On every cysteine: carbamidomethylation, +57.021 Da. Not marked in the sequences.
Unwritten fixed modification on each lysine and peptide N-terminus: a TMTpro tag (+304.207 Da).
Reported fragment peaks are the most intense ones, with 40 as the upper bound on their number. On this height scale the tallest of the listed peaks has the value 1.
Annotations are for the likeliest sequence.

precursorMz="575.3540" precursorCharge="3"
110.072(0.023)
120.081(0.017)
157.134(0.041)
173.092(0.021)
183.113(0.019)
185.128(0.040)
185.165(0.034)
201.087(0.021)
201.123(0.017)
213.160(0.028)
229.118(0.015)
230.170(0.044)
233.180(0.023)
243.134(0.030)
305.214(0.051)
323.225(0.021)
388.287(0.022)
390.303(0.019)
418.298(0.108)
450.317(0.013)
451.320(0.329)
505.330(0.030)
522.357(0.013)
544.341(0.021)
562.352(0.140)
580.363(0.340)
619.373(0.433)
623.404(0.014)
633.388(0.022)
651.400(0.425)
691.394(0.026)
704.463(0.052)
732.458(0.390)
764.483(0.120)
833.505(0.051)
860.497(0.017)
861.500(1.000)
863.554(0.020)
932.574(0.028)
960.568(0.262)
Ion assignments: y1 451.32 | y2 580.36 | y3 651.40 | y4 764.48 | y5 863.55 | b1 418.30 | b2 505.33 | b3 562.35 | b4 619.37 | b5 732.46 | b6 861.50 | b7 960.57 | y3-18 633.39 | b3-18 544.34 | a1 390.30 | a5 704.46 | a6 833.51 | a7 932.57 | int LA-28 157.13 | int AE-28 173.09 | int LA 185.13 | int VL-28 185.17 | int AE 201.09 | int EV-28 201.12 | int VL 213.16 | int EV 229.12 | int LE 243.13 | tag ion 305.21
Plausible peptides: {"ISGGLEVLAEK": "99%"}
Molecular formula: C65[13C]14H136N14[15N]4O23
Monoisotopic mass: 1723.0377 Da
Precursor mass error: +1.4 ppm
Matched intensity: 94%
Bonds covered: 10 of 10
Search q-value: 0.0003
Observed mass: 1723.040 Da
Order taken from the database: none

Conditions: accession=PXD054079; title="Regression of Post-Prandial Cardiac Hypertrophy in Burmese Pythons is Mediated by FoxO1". Species of origin: Python bivittatus. Conditions of this sample: material: heart ventricle tissue; mixed: pooled feeding timepoints (TMT multiplex). Protein cleavage by trypsin. Data were collected on Q Exactive HF-X. Fragments with a clear isotope pattern were recalculated as singly charged ions.